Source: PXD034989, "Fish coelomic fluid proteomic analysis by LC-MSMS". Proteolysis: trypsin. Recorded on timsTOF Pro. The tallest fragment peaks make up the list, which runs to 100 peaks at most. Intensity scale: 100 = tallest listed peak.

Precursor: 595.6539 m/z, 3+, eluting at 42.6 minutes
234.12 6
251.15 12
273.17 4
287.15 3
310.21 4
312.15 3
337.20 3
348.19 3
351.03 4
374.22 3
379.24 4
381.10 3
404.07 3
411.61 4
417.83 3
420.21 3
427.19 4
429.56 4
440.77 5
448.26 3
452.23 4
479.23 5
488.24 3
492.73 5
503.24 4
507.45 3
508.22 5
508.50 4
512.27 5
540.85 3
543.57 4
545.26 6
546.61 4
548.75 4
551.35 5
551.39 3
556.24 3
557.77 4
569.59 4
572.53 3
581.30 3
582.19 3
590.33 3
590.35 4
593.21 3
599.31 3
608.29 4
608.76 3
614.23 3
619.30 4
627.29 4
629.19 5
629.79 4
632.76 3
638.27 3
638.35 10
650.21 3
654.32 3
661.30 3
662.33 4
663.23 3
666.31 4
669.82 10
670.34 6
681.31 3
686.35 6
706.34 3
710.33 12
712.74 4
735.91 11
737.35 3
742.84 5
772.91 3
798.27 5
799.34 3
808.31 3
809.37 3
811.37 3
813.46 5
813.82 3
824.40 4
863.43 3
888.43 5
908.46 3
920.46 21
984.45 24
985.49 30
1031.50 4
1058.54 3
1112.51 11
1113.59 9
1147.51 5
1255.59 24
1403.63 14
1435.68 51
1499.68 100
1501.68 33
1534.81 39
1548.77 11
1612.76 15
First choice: LHPVLIQPHLEAM(+15.99)DR (confidence 90%)
Molecular formula: C79H129N23O22S
Calculated monoisotopic mass: 1783.9403 Da
Error: -0.3 ppm
Matched intensity: 15%
Backbone bonds with an ion: 4 of 14
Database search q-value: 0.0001
Identified fragments: b2 = 251.15, b8-H2O^2 = 440.77, y8^2 = 492.73, y4 = 508.22, y13^3 = 512.27, y6-CH4SO = 686.35, y8 = 984.45, y9 = 1112.51, y13 = 1534.81